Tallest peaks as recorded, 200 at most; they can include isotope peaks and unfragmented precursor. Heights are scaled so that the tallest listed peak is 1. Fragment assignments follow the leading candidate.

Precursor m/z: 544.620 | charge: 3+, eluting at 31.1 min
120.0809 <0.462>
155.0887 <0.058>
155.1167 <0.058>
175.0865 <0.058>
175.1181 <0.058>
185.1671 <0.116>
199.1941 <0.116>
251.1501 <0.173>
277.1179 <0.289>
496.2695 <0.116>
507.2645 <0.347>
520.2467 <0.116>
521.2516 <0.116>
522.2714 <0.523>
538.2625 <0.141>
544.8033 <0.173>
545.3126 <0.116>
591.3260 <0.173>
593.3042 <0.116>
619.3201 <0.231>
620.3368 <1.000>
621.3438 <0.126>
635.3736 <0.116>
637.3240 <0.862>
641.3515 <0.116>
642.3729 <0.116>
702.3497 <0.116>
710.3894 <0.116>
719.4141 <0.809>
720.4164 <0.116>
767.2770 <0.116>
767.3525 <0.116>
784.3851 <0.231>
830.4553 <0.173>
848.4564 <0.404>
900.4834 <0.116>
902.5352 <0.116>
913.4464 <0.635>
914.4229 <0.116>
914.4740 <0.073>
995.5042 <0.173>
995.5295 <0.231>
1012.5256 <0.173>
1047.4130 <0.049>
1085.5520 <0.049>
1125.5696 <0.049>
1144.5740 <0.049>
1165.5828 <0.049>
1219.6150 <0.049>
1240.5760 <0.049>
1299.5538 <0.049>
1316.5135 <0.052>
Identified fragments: y4+ = 507.2645; y5+ +L = 620.3368; y6+ +V = 719.4141; y7+ +E = 848.4564; y8+ +F = 995.5295; b2+ +LH = 251.1501; b5+ +GET = 538.2625; b6+ +V = 637.3240; b7+ +F = 784.3851; b8+ +E = 913.4464; b9+ +V = 1012.5256; y7-H2O+ = 830.4553; b5-H2O+ = 520.2467; b6-H2O+ = 619.3201; internal FE = 277.1179; immonium F = 120.0809; y5+ M+1 = 621.3438; y6+ M+1 = 720.4164
Top candidate: LHGETVFEVLC(+57.02)SIK 99%
Monoisotopic mass: 1630.8389 Da
Explained intensity: 64%
Cleavages seen: 7 of 13
Stretches of unproven order: L1-H2, G3-T5, C11-K14

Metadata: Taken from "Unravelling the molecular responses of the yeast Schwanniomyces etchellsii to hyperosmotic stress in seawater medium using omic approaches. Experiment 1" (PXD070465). Conditions of this sample: organism: Schwanniomyces etchellsii; strain: CECT 11406; material: yeast cells. Enzymatic digestion was performed using trypsin. Instrument for these spectra: TripleTOF 6600+.